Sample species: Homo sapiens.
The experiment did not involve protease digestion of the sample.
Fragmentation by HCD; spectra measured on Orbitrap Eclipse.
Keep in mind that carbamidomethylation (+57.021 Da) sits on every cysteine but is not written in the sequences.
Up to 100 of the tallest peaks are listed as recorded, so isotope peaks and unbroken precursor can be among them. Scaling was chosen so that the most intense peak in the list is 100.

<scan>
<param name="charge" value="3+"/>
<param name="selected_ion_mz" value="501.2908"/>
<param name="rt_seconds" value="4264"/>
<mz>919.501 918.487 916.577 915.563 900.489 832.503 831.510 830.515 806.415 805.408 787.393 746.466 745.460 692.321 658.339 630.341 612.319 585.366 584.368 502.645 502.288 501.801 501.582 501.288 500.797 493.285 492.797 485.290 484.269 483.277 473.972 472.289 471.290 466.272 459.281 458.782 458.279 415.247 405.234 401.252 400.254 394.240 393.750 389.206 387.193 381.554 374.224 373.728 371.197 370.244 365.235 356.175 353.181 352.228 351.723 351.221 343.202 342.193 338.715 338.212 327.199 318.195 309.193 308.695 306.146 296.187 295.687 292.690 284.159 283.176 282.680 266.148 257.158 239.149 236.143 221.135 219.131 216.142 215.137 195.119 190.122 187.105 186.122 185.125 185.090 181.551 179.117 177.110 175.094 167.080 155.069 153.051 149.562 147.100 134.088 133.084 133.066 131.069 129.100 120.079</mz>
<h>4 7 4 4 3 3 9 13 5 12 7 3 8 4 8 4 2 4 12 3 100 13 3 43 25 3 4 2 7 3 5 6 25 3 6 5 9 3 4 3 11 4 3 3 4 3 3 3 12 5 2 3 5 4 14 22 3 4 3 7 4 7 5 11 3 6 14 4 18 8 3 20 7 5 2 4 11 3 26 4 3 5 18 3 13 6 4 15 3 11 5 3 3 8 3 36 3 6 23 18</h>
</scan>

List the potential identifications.
LGSEITGFLLAGKPV
Posterior probability: 0.99

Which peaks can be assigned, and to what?
  120.079 imm(F)
  215.137 y2
  216.142 y2 isotope
  257.158 internal AGK
  283.176 internal GKP
  292.690 y6++
  370.244 internal LAGK
  387.193 b4
  400.254 y4
  471.290 y5
  492.797 y10-H2O++
  493.285 y10-NH3++
  501.288 precursor+++
  584.368 y6
  585.366 y6 isotope
  630.341 a7
  658.339 b7
  787.393 b8-H2O
  805.408 b8
  806.415 b8 isotope
  900.489 b9-H2O
  918.487 b9

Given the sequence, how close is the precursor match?
Error in ppm: -3.1 (calculated m/z 501.2923).

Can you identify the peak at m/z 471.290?
The peak at m/z 471.290 is the ion y5, which here means the last 5 residues (AGKPV), charge 1+.